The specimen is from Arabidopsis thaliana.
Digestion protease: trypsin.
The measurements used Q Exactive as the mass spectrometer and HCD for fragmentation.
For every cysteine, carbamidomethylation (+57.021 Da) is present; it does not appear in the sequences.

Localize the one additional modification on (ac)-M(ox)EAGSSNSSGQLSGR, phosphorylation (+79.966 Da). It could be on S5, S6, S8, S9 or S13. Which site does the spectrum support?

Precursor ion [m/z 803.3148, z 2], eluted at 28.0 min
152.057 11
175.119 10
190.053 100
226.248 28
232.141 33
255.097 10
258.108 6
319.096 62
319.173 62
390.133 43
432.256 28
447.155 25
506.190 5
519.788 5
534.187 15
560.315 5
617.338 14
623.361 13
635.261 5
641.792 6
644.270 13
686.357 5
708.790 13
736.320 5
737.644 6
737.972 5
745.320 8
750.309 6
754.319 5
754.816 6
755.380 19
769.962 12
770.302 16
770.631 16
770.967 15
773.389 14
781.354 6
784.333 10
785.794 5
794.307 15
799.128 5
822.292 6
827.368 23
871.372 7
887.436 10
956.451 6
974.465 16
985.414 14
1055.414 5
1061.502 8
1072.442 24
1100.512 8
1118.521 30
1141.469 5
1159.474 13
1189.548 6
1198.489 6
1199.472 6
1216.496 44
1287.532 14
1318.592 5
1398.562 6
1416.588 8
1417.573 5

Putting the modification on S9 matches y7 at 784.333 and b8 at 822.292; putting it on S8 does not. The evidence from y7 at 784.333, y8 at 871.372 and y9 at 985.414 fits S9 and not S6. Judged by b5 at 534.187, y9 at 985.414 and y10 at 1072.442, the fit is to S9 and not to S5. The residue carrying it is S9: (ac)-M(ox)EAGSSNSS(ph)GQLSGR.

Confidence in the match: 99%
Fragment assignments: {"175.119": "y1", "190.053": "b1", "232.141": "y2", "255.097": "b2-CH4SO", "258.108": "int. EAG", "319.096": "b2", "319.173": "y3", "390.133": "b3", "432.256": "y4", "447.155": "b4", "506.190": "a5", "534.187": "b5", "560.315": "y5", "617.338": "y6", "635.261": "y13-H2O++", "644.270": "y13++", "686.357": "y7-H3PO4", "708.790": "y14++", "773.389": "y8-H3PO4", "784.333": "y7", "794.307": "prec-H2O++", "822.292": "b8", "871.372": "y8", "887.436": "y9-H3PO4", "974.465": "y10-H3PO4", "985.414": "y9", "1055.414": "y10-NH3", "1061.502": "y11-H3PO4", "1072.442": "y10", "1118.521": "y12-H3PO4", "1141.469": "y11-H2O", "1159.474": "y11", "1189.548": "y13-H3PO4", "1198.489": "y12-H2O", "1199.472": "y12-NH3", "1216.496": "y12", "1287.532": "y13", "1318.592": "y14-H3PO4", "1398.562": "y14-H2O", "1416.588": "y14"}